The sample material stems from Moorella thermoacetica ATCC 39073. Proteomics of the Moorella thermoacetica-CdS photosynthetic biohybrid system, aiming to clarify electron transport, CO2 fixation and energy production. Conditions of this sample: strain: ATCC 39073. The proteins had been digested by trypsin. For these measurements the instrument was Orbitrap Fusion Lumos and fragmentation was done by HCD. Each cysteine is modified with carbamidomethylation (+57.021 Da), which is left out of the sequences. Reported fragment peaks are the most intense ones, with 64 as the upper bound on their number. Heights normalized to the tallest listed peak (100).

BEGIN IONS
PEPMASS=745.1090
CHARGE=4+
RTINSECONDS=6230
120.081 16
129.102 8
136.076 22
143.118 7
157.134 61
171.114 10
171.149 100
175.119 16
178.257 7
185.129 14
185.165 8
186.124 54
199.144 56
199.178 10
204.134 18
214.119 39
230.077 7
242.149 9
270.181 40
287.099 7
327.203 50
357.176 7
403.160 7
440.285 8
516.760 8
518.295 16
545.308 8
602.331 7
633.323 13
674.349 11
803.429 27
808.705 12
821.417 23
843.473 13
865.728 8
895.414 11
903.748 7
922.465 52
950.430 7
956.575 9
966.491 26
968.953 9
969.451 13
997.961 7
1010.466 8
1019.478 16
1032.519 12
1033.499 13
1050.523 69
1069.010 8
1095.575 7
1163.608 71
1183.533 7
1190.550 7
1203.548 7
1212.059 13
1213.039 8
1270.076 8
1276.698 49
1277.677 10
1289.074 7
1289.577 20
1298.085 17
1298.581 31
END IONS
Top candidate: VVAIGDGGGDVTFTVQENTLYGLDNTVGK + a calcium ion in place of two protons (+37.947 Da) (site open) (90%)
Measured neutral mass: 2976.407 Da
Peak labels: imm. F (120.081), y1-H2O (129.102), imm. Y (136.076), internal VA-CO (143.118), internal AI-CO (157.134), internal VA (171.114), a2 (171.149), internal AI (185.129), y2-H2O (186.124), b2 (199.144), y2 (204.134), internal DN (230.077), internal AIG (242.149), b3 (270.181), internal GDGG (287.099), internal AIGD (357.176), b5 (440.285), y5 (518.295), y6 (633.323), y8 (803.429), y16^2 (895.414), b11-H2O (922.465), y9 (966.491), y17^2 (968.953), y17^2 iso1 (969.451), y18-H2O^2 (1010.466), y18^2 (1019.478), y19^2 (1069.010), y11-NH3 (1163.608), y22^2 (1183.533), y23-NH3^2 (1203.548), y23^2 (1212.059), y25-H2O^2 (1289.074), y25-NH3^2 (1289.577), y25^2 (1298.085), y25^2 iso1 (1298.581)